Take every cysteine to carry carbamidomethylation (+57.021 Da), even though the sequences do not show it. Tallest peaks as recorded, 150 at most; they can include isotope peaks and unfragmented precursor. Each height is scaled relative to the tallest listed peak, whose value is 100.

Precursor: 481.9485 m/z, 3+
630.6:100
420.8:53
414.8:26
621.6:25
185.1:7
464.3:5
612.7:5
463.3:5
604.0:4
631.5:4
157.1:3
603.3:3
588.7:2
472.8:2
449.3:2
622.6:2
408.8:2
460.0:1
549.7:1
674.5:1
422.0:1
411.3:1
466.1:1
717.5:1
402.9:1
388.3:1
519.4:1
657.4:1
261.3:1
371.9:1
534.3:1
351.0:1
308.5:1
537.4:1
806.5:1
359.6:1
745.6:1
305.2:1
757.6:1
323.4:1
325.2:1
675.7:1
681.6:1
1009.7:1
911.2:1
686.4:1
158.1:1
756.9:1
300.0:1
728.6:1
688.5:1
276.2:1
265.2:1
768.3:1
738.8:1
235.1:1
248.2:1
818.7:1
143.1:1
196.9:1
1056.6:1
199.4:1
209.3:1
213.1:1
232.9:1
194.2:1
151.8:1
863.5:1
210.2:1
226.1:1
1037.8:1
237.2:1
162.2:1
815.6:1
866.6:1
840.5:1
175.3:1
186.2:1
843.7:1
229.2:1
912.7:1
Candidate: NSWNKALELLKK
P(correct): 60%
Precursor neutral mass: 1442.824 Da
Peak assignments:
m/z 630.6: y5
m/z 621.6: y10(2+)
m/z 414.8: y10(3+)
m/z 185.1: b2-NH3
m/z 631.5: y5 13C

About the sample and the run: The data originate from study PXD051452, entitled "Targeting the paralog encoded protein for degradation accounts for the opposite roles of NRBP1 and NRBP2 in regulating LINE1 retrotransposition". Sampled organism(s): Homo sapiens. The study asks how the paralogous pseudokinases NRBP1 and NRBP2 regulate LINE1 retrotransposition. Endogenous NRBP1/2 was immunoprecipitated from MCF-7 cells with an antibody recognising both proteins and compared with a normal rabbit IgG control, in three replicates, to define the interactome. Sample conditions: strain: MCF-7; material: cells; extract: immunoprecipitate, in-gel trypsin digest. Proteolysis was carried out with trypsin. Fragment tolerance: 0.5 m/z.